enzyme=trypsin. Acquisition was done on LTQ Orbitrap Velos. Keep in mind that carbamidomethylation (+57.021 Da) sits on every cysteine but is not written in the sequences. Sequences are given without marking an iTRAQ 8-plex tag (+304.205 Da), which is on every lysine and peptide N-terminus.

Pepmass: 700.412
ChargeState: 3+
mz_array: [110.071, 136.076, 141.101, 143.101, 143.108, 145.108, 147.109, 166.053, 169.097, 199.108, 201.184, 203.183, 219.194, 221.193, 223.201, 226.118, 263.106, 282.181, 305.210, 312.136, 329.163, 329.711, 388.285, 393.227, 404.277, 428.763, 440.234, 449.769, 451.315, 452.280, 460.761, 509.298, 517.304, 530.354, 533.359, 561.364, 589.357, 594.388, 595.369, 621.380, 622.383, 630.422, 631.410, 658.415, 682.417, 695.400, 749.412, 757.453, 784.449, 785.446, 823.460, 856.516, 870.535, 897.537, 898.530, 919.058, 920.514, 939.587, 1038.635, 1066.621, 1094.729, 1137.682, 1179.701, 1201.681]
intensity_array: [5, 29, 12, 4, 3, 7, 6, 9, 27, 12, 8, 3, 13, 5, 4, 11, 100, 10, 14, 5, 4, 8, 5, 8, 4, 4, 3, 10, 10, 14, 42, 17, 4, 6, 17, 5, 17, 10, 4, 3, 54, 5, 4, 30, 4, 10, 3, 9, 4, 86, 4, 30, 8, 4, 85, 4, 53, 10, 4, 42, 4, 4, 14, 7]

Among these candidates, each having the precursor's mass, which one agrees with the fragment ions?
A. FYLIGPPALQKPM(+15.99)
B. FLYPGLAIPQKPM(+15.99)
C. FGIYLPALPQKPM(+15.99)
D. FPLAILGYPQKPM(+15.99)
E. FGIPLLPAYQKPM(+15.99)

Answer: C

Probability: 99%
Fragment matches: y2+ (263.11) | b4+ (785.45) | b5+ (898.53) | b3+ (622.38) | y5+ (920.51) | b7+ (1066.62) | y5++ (460.76) | PQK internal (658.42) | y5-CH4SO+ (856.52) | Y immonium (136.08) | PA internal (169.10) | b2+ (509.30) | tag ion (305.21) | b1+ (452.28) | b8+ (1179.70) | y2-CH4SO+ (199.11) | PA-CO internal (141.10) | PQ internal (226.12) | PALPQK internal (939.59) | y3+ (695.40) | LPA internal (282.18) | a3+ (594.39) | y1+ (166.05) | a4+ (757.45) | a5+ (870.54) | y8+ (1201.68) | KP internal (530.35) | QK internal (561.36) | y6++ (517.30) | y8-CH4SO+ (1137.68) | b11++ (919.06) | y5-CH4SO++ (428.76) | y4+ (823.46)